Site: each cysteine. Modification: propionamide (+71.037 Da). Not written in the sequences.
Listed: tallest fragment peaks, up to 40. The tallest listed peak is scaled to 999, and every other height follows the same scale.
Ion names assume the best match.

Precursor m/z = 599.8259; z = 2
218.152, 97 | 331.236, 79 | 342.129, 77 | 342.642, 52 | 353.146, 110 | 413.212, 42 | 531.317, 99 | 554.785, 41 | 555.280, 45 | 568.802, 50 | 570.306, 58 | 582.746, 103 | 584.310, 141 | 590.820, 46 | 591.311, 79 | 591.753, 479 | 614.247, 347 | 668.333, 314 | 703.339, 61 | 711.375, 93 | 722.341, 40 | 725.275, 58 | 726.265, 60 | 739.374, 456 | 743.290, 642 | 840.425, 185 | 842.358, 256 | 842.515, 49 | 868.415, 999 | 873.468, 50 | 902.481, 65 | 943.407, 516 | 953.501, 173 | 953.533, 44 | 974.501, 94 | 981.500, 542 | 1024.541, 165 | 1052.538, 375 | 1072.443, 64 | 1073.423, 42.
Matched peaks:
m/z 218.15: y2 +AK
m/z 331.24: y3 +L
m/z 531.32: y5 +AE
m/z 668.33: b5
m/z 739.37: b6 +A
m/z 868.42: b7 +E
m/z 981.50: b8 +L
m/z 1052.54: b9 +A
m/z 722.34: b6-NH3
m/z 711.38: a6
m/z 840.43: a7
m/z 953.50: a8
m/z 1024.54: a9
m/z 590.82: parent-H2O++
m/z 591.31: parent-NH3++
Likeliest peptide: CHVTRAELAK
Certainty: 95%
Modified residues: only the fixed ones | Theoretical neutral mass: 1197.6288 Da | Precursor error: +7.0 ppm | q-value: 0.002 | From protein: Vacuolar protein sorting-associated protein 53 homolog (VPS53, Q5VIR6) | Protein positions: 321-330 | Species: Homo sapiens

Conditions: This sample is of Homo sapiens origin. Experimental condition: material: cerebral cortex; clinical group: Alzheimer disease; extract: sarkosyl-insoluble fraction. Cleavage enzyme: trypsin. The mass spectrometer used for acquisition was timsTOF Pro.